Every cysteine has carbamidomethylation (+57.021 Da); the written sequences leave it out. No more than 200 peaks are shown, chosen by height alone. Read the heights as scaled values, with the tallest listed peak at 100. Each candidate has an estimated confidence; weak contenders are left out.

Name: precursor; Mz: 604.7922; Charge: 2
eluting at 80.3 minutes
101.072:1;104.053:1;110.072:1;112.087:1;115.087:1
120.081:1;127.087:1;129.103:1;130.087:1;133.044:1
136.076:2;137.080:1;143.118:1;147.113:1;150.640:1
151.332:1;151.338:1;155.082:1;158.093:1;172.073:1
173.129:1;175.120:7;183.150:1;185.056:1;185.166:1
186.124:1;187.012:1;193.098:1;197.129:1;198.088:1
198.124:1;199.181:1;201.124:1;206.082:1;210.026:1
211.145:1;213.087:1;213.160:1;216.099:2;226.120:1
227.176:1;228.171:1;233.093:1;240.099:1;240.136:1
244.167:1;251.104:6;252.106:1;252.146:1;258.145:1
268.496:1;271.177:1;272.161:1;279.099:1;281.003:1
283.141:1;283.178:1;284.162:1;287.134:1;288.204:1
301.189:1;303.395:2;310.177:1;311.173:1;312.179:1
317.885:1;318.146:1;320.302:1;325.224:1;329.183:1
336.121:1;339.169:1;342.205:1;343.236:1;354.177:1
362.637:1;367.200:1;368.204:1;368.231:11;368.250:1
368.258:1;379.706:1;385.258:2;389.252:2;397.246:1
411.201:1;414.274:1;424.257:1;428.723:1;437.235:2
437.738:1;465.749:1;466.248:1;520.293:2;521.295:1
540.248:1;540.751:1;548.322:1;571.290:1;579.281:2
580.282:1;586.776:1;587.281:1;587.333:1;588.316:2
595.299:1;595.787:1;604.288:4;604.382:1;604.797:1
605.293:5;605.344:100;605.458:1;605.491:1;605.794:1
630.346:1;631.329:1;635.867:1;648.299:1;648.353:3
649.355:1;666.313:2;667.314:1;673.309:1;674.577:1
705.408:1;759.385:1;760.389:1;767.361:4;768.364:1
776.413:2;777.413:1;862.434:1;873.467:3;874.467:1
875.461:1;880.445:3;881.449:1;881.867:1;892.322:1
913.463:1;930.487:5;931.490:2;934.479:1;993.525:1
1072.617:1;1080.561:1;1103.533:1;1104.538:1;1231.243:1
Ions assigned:
ion	m/z
y1 +R	175.120
y2 +L	288.204
y3 +T	389.252
y4 +M	520.293
y5 +Q	648.353
y6 +Q	776.413
y7 +P	873.467
y7²⁺	437.235
y8 +G	930.487
y8²⁺	465.749
b2 +DY	279.099
b3 +G	336.121
y1-NH3	158.093
y2-NH3	271.177
y5-H2O	630.346
y5-NH3	631.329
y6-NH3	759.385
y6-H2O²⁺	379.706
y7-NH3²⁺	428.723
y8-NH3	913.463
a2	251.104
p-H2O²⁺	595.787
p²⁺	604.797
internal-GPQ	283.141
internal-YGP	318.146
internal-PQQ	354.177
internal-GPQQ	411.201
Imm-Q	101.072
Imm-M	104.053
Imm-R-NH3	112.087
Imm-Y	136.076
Imm-Y isotope	137.080
a2 isotope	252.106
y7²⁺ isotope	437.738
y4 isotope	521.295
y5 isotope	649.355
y6-NH3 isotope	760.389
y6 isotope	777.413
y7 isotope	874.467
y8 isotope	931.490
Peptide matches: {"DYGPQQMTLR": "high, 99%"}
Modifications: none | Chemical formula: C51H81N15O17S | Cleavages seen: 8 of 9 | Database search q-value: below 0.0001 | Taxon: Drosophila melanogaster

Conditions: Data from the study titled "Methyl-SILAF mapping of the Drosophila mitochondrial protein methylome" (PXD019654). Derived from Drosophila melanogaster. Enzyme used for proteolysis: trypsin. Peptides were fragmented with HCD.